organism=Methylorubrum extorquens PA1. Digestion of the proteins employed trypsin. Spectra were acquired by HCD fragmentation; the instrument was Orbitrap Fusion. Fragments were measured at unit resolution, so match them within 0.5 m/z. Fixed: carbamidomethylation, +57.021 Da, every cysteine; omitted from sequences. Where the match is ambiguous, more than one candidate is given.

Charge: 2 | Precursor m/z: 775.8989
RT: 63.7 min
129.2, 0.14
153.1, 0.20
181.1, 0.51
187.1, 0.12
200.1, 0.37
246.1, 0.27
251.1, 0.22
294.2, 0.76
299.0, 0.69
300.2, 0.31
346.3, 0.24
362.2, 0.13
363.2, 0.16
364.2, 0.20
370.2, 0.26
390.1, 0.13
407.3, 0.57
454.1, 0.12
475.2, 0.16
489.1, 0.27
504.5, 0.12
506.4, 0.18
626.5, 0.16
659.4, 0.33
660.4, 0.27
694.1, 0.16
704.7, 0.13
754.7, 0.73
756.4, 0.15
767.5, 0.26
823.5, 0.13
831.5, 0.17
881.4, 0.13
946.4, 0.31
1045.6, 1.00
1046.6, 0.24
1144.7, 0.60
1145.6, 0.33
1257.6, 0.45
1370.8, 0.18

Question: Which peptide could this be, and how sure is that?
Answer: [Carbamyl]-HLLVVDQVENDAR
Confidence: very likely

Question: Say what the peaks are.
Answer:
mz,ion
153.1,a1
181.1,b1
246.1,y2
294.2,b2
407.3,b3
475.2,y4
506.4,b4
831.5,y7
946.4,y8
1045.6,y9
1046.6,y9+i
1144.7,y10
1145.6,y10+i
1257.6,y11
1370.8,y12

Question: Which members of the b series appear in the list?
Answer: b1, b2, b3 and b4.

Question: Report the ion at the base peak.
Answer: m/z 1045.6 is due to y9, that is, the last 9 residues (VDQVENDAR), charge 1+.

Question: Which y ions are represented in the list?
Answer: y2, y4, y7, y8, y9, y10, y11 and y12.